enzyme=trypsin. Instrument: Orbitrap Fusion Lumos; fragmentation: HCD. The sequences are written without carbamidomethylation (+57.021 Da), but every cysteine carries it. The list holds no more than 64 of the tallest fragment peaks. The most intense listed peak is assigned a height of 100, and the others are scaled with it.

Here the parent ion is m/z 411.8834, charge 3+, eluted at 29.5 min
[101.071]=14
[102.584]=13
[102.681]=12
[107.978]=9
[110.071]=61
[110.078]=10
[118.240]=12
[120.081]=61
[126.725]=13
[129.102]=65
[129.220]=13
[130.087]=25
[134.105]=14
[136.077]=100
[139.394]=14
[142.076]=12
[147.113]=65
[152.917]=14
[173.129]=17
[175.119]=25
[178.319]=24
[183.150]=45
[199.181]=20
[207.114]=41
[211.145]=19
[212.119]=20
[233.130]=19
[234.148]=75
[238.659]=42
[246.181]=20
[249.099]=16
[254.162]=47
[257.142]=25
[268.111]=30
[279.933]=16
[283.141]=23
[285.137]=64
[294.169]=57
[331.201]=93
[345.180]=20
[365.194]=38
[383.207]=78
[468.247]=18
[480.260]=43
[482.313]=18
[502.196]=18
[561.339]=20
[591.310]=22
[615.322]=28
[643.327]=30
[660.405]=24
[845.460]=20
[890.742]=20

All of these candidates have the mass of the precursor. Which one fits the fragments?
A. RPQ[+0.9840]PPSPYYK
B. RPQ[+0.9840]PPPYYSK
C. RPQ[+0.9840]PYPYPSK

RPQ[+0.9840]PYPYPSK, choice C. b and y ions that find a matching peak: 4 for A, 5 for B and 8 for C.

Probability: 0.98
Annotated peaks:
- 129.102: y1-H2O
- 130.087: y1-NH3
- 136.077: imm(Y)
- 147.113: y1
- 234.148: y2
- 254.162: b2
- 331.201: y3
- 365.194: b3-H2O
- 383.207: b3
- 480.260: b4
- 591.310: y5
- 643.327: b5